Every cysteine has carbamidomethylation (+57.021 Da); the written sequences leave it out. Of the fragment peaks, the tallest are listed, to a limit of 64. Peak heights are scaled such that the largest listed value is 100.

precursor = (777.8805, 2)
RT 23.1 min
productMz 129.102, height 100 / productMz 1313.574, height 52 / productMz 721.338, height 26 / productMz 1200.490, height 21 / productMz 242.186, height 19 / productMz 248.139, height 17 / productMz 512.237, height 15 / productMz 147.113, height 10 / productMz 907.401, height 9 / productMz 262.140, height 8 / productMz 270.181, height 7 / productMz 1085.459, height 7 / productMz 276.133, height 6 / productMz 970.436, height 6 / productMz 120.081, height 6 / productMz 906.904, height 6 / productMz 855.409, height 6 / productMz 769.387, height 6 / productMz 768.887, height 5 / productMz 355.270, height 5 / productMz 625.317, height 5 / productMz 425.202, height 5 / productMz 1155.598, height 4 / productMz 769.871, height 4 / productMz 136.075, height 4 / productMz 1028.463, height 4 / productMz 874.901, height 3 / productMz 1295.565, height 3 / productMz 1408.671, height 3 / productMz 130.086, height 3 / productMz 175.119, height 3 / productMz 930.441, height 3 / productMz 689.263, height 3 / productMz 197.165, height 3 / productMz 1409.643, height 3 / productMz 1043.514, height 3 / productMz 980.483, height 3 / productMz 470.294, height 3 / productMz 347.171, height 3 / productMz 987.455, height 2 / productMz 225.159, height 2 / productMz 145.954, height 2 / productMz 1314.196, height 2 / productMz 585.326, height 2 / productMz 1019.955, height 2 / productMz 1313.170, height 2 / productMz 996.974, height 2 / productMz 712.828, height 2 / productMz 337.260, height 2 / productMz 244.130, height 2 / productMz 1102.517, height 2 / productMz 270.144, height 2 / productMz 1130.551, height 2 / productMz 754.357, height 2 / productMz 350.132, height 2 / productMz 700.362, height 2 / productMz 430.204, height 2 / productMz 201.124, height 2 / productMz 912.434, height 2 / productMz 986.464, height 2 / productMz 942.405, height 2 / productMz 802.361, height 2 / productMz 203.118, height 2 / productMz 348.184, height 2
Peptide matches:
1) IKLDDDTEISYDK (0.99)
Chemical formula: C67H107N15O27 | Theoretical neutral mass: 1553.7461 Da | Matched intensity: 71% | Backbone bonds with an ion: 12 of 12 | Stretches of unproven order: none
Peak assignments:
productMz 129.102, height 100, id y(1)-18 / productMz 1313.574, height 52, id y(11) / productMz 721.338, height 26, id y(12)^2 / productMz 1200.490, height 21, id y(10) / productMz 242.186, height 19, id b(2) / productMz 248.139, height 17, id ? / productMz 512.237, height 15, id y(4) / productMz 147.113, height 10, id y(1) / productMz 907.401, height 9, id ? / productMz 262.140, height 8, id y(2) / productMz 270.181, height 7, id ? / productMz 1085.459, height 7, id y(9) / productMz 276.133, height 6, id ? / productMz 970.436, height 6, id y(8) / productMz 120.081, height 6, id ? / productMz 906.904, height 6, id ? / productMz 855.409, height 6, id y(7) / productMz 769.387, height 6, id ? / productMz 768.887, height 5, id ? / productMz 355.270, height 5, id b(3) / productMz 625.317, height 5, id y(5) / productMz 425.202, height 5, id y(3) / productMz 1155.598, height 4, id ? / productMz 769.871, height 4, id ? / productMz 136.075, height 4, id imm. Y / productMz 1028.463, height 4, id ? / productMz 874.901, height 3, id ? / productMz 1295.565, height 3, id y(11)-18 / productMz 1408.671, height 3, id ? / productMz 130.086, height 3, id y(1)-17 / productMz 175.119, height 3, id ? / productMz 930.441, height 3, id b(8) / productMz 689.263, height 3, id ? / productMz 197.165, height 3, id ? / productMz 1409.643, height 3, id ? / productMz 1043.514, height 3, id b(9) / productMz 980.483, height 3, id ? / productMz 470.294, height 3, id b(4) / productMz 347.171, height 3, id ? / productMz 987.455, height 2, id ? / productMz 225.159, height 2, id b(2)-17 / productMz 145.954, height 2, id ? / productMz 1314.196, height 2, id ? / productMz 585.326, height 2, id b(5) / productMz 1019.955, height 2, id ? / productMz 1313.170, height 2, id ? / productMz 996.974, height 2, id ? / productMz 712.828, height 2, id y(12)-17^2 / productMz 337.260, height 2, id b(3)-18 / productMz 244.130, height 2, id y(2)-18 / productMz 1102.517, height 2, id ? / productMz 270.144, height 2, id ? / productMz 1130.551, height 2, id b(10) / productMz 754.357, height 2, id y(6) / productMz 350.132, height 2, id ? / productMz 700.362, height 2, id ? / productMz 430.204, height 2, id ? / productMz 201.124, height 2, id internal IS / productMz 912.434, height 2, id b(8)-18 / productMz 986.464, height 2, id ? / productMz 942.405, height 2, id ? / productMz 802.361, height 2, id ? / productMz 203.118, height 2, id ? / productMz 348.184, height 2, id ?

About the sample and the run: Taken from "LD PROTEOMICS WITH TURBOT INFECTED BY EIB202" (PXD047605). Source organism: Scophthalmus maximus. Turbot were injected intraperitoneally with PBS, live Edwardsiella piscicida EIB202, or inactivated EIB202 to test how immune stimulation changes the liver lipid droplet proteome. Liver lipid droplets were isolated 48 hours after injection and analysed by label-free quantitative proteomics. The sample: material: liver lipid droplets; time: 48 hours post-injection; treatment: PBS injection (control). Protease used: trypsin. The instrument was Q Exactive HF, and the fragmentation method was HCD.